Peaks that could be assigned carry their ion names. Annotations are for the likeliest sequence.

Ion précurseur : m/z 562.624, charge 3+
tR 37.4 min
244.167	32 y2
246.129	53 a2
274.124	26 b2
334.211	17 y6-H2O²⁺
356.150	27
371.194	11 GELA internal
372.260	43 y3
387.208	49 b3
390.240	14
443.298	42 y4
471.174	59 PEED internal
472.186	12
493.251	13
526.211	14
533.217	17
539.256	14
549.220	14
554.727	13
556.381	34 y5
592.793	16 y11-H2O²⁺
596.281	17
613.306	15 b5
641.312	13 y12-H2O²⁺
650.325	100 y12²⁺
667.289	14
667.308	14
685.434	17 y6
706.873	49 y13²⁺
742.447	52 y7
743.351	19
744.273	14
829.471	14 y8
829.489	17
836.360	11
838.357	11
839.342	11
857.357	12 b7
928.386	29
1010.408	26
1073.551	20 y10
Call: C(pam)VLPEEDSGELAKPK - 99%
Modifications: propionamide on C1; Molecular formula: C72H120N18O26S; Theoretical neutral mass: 1684.8342 Da; Explained intensity: 68%; Bond coverage: 10 of 14; Source protein: Serine-threonine kinase receptor-associated protein (STRAP, Q9Y3F4); Organism: Homo sapiens; Precursor neutral mass: 1684.850 Da; Residues whose order the peaks leave open: C1-V2, P4-E5, E6-D7, P14-K15

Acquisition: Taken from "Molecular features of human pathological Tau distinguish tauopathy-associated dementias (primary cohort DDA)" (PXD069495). This sample is of Homo sapiens origin. The digesting enzyme was trypsin. Measurements were performed with timsTOF Pro as the instrument.